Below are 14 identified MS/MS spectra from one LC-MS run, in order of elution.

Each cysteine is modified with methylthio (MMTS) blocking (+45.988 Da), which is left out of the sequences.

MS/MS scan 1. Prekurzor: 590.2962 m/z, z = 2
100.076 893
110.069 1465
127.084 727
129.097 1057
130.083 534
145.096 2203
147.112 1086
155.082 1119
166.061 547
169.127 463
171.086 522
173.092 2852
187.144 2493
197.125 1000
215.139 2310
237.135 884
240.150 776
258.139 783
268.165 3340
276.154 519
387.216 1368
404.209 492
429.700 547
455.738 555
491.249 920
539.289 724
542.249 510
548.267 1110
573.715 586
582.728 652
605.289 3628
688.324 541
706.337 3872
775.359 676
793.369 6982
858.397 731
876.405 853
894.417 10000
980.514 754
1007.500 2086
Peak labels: [(145.10, "a2"), (147.11, "y1"), (155.08, "b2-18"), (173.09, "b2"), (187.14, "TI-28 internal"), (215.14, "TI internal"), (268.17, "b3-18"), (276.15, "y2"), (404.21, "y3"), (491.25, "y4"), (548.27, "y5"), (605.29, "y6"), (688.32, "y7-18"), (706.34, "y7"), (775.36, "y8-18"), (793.37, "y8"), (876.41, "y9-18"), (894.42, "y9"), (1007.50, "y10")]
Candidates, best first: {"ATITSTGGSQEK": "99%"}

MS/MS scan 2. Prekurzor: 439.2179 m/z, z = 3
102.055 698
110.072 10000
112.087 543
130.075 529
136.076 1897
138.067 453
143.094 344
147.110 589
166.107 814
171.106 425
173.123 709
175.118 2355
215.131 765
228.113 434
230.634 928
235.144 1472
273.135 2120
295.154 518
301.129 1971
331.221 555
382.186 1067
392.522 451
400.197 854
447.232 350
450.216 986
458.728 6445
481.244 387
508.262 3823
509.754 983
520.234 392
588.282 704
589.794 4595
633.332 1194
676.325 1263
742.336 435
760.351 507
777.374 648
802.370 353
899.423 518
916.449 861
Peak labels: [(102.06, "imm(E)"), (110.07, "imm(H)"), (112.09, "imm(R-17)"), (136.08, "imm(Y)"), (175.12, "y1"), (230.63, "y3^2+"), (273.14, "a2"), (295.15, "y4^2+"), (301.13, "b2"), (331.22, "y2"), (382.19, "b3-18"), (400.20, "b3"), (450.22, "y7-17^2+"), (458.73, "y7^2+"), (508.26, "y8^2+"), (589.79, "y9^2+"), (742.34, "PTEEER internal"), (802.37, "y6-17"), (899.42, "y7-17"), (916.45, "y7")]
Candidates, best first: {"HYVPTEEERR": "99%"}

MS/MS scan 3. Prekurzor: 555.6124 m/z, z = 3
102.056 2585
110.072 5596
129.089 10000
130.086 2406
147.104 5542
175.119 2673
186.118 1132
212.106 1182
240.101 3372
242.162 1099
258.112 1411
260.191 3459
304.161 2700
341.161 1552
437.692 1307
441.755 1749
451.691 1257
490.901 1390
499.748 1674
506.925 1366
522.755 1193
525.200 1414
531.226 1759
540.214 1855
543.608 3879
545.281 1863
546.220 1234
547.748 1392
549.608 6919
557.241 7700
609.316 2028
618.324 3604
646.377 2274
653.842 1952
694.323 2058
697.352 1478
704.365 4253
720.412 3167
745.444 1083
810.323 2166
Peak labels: [(102.06, "a1"), (110.07, "imm(H)"), (130.09, "y1-17"), (186.12, "y3-18^2+"), (240.10, "b2-18"), (441.76, "y7^2+"), (451.69, "b8-18^2+"), (549.61, "parent-18^3+"), (609.32, "y10-18^2+"), (618.32, "y10^2+"), (646.38, "y5"), (653.84, "y11^2+"), (704.37, "y12^2+"), (745.44, "y6")]
Candidates, best first: {"EQTAHTDHVKEELK": "90%"}

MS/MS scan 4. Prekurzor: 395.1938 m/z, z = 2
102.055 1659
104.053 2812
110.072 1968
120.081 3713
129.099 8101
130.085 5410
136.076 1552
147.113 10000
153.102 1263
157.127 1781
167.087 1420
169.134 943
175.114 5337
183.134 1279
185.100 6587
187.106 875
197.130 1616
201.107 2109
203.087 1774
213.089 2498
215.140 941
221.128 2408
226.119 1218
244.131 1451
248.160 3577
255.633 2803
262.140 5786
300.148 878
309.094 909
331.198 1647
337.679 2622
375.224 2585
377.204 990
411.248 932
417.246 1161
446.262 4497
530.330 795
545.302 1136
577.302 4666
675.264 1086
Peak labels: [(104.05, "imm(M)"), (130.09, "y1-17"), (147.11, "y1"), (203.09, "MA internal"), (213.09, "b2"), (244.13, "y2-18"), (262.14, "y2"), (337.68, "y6^2+"), (375.22, "y3"), (446.26, "y4"), (577.30, "y5")]
Candidates, best first: {"DPMALDK": "99%"}

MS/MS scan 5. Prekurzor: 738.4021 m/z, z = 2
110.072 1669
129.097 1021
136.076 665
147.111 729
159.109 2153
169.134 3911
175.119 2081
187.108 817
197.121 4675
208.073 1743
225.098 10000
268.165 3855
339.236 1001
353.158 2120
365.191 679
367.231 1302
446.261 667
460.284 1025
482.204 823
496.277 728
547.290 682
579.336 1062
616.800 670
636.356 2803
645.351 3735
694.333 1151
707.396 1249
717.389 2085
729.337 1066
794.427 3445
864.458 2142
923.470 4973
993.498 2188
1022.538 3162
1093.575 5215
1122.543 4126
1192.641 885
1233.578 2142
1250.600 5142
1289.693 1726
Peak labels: [(110.07, "imm(H)"), (175.12, "y1"), (187.11, "b2"), (268.17, "PVA internal"), (367.23, "VPVA internal"), (496.28, "PVAVE internal"), (547.29, "y11^2+"), (579.34, "y5"), (636.36, "y6"), (645.35, "y13^2+"), (707.40, "y7"), (794.43, "y8"), (923.47, "y9"), (1022.54, "y10"), (1093.58, "y11"), (1192.64, "y12"), (1289.69, "y13")]
Candidates, best first: {"SVPVAVESAGPGLHR": "99%"}

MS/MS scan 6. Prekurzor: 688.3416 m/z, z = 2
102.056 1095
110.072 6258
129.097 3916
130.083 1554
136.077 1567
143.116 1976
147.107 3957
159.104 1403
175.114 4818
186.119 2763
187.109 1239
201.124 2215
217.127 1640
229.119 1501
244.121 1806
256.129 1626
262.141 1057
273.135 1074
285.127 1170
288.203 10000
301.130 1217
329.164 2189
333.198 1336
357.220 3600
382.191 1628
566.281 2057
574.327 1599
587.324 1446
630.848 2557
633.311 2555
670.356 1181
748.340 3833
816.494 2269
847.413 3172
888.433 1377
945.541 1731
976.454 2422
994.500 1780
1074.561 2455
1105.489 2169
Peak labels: [(110.07, "imm(H)"), (136.08, "imm(Y)"), (262.14, "y2"), (382.19, "b3"), (566.28, "y9^2+"), (633.31, "y5"), (994.50, "y8")]
Candidates, best first: {"MIHFLTHYADK": "90%"}

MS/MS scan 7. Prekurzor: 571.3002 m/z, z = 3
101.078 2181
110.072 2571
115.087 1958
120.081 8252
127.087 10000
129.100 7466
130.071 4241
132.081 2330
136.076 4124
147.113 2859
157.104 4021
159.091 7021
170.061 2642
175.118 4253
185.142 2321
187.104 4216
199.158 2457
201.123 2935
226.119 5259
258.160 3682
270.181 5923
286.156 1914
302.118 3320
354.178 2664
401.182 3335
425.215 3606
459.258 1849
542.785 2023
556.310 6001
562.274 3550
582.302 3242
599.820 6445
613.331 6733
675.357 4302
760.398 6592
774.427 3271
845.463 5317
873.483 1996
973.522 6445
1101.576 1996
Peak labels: [(110.07, "imm(H)"), (136.08, "imm(Y)"), (159.09, "imm(W)"), (175.12, "y1"), (226.12, "PQ internal"), (258.16, "a2"), (286.16, "b2"), (354.18, "PQQ internal"), (401.18, "b3"), (425.22, "y3"), (542.79, "y9-17^2+"), (562.27, "y4"), (599.82, "y10^2+"), (675.36, "y5"), (774.43, "y6"), (845.46, "y7"), (973.52, "y8"), (1101.58, "y9")]
Candidates, best first: {"VWDLPQQAVLHSYR": "99%"}
Further peaks fit a co-eluting peptide: GVLLFGPPGTGK [z=2] - y1 147.11, b3 270.18, y5 459.26, y6 556.31, y7 613.33, y8 760.40, y9 873.48

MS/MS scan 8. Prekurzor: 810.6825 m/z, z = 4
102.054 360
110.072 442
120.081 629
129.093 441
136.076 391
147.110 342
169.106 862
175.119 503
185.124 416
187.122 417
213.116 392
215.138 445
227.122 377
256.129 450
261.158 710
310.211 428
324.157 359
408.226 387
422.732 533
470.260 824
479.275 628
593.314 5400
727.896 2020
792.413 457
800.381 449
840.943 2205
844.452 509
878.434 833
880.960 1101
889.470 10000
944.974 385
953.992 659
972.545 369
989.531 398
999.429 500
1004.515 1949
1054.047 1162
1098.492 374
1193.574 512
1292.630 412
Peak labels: [(102.05, "imm(E)"), (136.08, "imm(Y)"), (175.12, "y1"), (215.14, "TI internal"), (256.13, "b3"), (324.16, "EPP internal"), (593.31, "y17^3+"), (727.90, "y14^2+"), (792.41, "y15^2+"), (840.94, "y16^2+"), (880.96, "y17-17^2+"), (889.47, "y17^2+"), (953.99, "y18^2+"), (972.55, "y9"), (1004.52, "y19^2+"), (1054.05, "y20^2+")]
Candidates, best first: {"SAPAPAPVVETIVTEPPEPVQTGGVYRPPGAR": "90%"}

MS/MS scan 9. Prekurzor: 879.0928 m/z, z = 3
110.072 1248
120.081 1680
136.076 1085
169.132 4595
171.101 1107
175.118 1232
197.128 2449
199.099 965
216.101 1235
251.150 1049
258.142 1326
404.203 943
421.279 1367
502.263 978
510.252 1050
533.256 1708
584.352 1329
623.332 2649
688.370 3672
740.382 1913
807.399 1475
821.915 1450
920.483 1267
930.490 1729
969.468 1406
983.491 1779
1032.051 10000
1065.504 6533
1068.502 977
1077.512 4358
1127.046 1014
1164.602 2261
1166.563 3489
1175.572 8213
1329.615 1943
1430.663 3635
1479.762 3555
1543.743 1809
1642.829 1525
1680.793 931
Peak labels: [(110.07, "imm(H)"), (120.08, "imm(F)"), (136.08, "imm(Y)"), (169.13, "PV-28 internal"), (175.12, "y1"), (197.13, "PV internal"), (251.15, "HL internal"), (258.14, "a3"), (510.25, "y4"), (533.26, "y9^2+"), (623.33, "y5"), (969.47, "y17^2+"), (1065.50, "y9"), (1068.50, "y19-18^2+"), (1077.51, "y19^2+"), (1127.05, "y20^2+"), (1175.57, "y21^2+"), (1329.62, "y11"), (1430.66, "y12"), (1543.74, "y13"), (1680.79, "y14")]
Candidates, best first: {"DGIPVTDGVTHLTYTPTEDLGFMR": "99%"}
Further peaks fit a co-eluting peptide: NTGPTTPPLIYPFAPHPEELSLSR [z=3] - y8 930.49, y10 1164.60, y13 1479.76, y14 1642.83

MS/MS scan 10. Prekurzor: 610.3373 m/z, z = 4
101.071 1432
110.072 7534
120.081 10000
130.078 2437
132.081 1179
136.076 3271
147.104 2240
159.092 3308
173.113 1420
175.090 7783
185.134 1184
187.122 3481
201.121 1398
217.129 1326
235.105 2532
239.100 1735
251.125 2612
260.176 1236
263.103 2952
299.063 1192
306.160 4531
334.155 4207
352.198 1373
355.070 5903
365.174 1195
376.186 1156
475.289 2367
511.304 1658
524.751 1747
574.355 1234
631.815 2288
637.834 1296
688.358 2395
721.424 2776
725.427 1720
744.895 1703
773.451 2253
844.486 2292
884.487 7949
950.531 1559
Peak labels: [(101.07, "imm(Q)"), (110.07, "imm(H)"), (159.09, "imm(W)"), (352.20, "b3"), (511.30, "y4"), (631.82, "b11^2+"), (688.36, "b12^2+"), (725.43, "y6"), (744.90, "b13^2+"), (950.53, "y8")]
Candidates, best first: {"TLHTTASNWLHLIPQTLNHLK": "90%"}
Further peaks fit a co-eluting peptide: FWYFVSQLK [z=2] - b2 334.16, y4 475.29, y5 574.36, y6 721.42, y7 884.49

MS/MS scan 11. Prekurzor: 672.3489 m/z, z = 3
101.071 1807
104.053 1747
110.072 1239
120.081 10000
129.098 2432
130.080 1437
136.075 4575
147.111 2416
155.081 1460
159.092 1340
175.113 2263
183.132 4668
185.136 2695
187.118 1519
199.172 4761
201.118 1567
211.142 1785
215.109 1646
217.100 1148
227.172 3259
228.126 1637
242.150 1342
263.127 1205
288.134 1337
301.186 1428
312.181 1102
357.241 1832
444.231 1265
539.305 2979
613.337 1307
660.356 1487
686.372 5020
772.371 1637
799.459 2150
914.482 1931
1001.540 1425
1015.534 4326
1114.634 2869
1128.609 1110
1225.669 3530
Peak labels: [(101.07, "a1"), (110.07, "imm(H)"), (120.08, "imm(F)"), (539.31, "y5"), (613.34, "y11^2+"), (686.37, "y6"), (772.37, "b7-18"), (799.46, "y7"), (914.48, "y8"), (1015.53, "y9"), (1128.61, "y10"), (1225.67, "y11")]
Candidates, best first: {"QADFVQTPITDIFGGHIR": "90%"}

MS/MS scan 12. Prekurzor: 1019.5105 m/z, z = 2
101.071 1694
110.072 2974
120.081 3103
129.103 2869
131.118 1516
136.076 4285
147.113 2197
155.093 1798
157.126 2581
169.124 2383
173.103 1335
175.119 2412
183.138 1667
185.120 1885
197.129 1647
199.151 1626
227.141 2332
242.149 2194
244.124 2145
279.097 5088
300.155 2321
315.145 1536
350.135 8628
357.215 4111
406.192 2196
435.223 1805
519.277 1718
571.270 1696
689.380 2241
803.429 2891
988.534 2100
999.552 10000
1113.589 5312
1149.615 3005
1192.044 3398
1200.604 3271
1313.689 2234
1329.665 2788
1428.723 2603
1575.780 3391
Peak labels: [(120.08, "imm(F)"), (129.10, "y1-18"), (136.08, "imm(Y)"), (147.11, "y1"), (197.13, "PV internal"), (279.10, "b2"), (300.16, "DAI internal"), (350.14, "b3"), (406.19, "y4"), (519.28, "y5"), (689.38, "y7"), (803.43, "y8"), (999.55, "y10"), (1113.59, "y11"), (1313.69, "y13"), (1428.72, "y14"), (1575.78, "y15")]
Candidates, best first: {"YDAIFDSLNPVNGLLSGDK": "99%"}

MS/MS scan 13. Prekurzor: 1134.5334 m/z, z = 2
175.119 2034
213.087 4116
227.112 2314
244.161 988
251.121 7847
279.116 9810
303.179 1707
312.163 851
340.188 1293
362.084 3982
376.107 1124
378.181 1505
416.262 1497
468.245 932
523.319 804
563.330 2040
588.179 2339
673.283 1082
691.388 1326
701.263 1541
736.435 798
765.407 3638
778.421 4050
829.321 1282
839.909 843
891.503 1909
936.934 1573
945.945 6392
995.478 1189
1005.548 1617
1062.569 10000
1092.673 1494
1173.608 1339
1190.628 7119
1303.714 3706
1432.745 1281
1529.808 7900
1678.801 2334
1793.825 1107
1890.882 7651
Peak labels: [(175.12, "y1"), (213.09, "PD internal"), (251.12, "a2"), (279.12, "b2"), (303.18, "y2"), (340.19, "PEL internal"), (362.08, "PDC internal"), (378.18, "b3"), (416.26, "y3"), (468.25, "PELQ internal"), (563.33, "y4"), (588.18, "PDCPE internal"), (691.39, "y5"), (701.26, "PDCPEL internal"), (765.41, "y13^2+"), (778.42, "y6"), (839.91, "y14^2+"), (891.50, "y7"), (936.93, "y16-18^2+"), (945.95, "y16^2+"), (995.48, "y17^2+"), (1005.55, "y8"), (1062.57, "y9"), (1173.61, "y10-17"), (1190.63, "y10"), (1303.71, "y11"), (1432.75, "y12"), (1529.81, "y13"), (1678.80, "y14"), (1793.83, "y15"), (1890.88, "y16")]
Candidates, best first: {"MFVPDCPELQGNLSQFLQR": "99%"}

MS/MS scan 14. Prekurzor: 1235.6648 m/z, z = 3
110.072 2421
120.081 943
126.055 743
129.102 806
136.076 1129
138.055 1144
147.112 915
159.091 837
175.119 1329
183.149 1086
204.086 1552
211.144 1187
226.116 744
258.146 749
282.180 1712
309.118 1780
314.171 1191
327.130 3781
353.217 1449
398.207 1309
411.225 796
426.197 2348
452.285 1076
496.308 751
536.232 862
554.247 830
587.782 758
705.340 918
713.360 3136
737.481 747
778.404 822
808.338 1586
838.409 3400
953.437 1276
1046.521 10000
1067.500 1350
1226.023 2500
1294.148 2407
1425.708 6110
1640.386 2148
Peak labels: [(110.07, "imm(H)"), (136.08, "imm(Y)"), (175.12, "y1"), (183.15, "PL-28 internal"), (211.14, "PL internal"), (258.15, "y5^2+"), (282.18, "PLA internal"), (309.12, "b3-18"), (327.13, "b3"), (353.22, "PLAA internal"), (426.20, "b4"), (452.29, "PLAAV internal"), (496.31, "PLATL internal"), (554.25, "PPEET internal"), (713.36, "y13^2+"), (778.40, "b8"), (838.41, "y8"), (953.44, "y9"), (1046.52, "y19^2+"), (1425.71, "y13"), (1640.39, "y31^2+")]
Candidates, best first: {"(pyro)-QSQVPLAAVIKPLATLPPEETLPYLVDHGESGPVR": "90%"}

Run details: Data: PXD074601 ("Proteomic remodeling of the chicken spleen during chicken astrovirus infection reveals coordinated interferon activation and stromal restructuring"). This one is from Gallus gallus. Experimental condition: strain: specific-pathogen-free White Leghorn; material: spleen; time: 4 days post-infection. Protease: trypsin. The measurements were made on Q Exactive.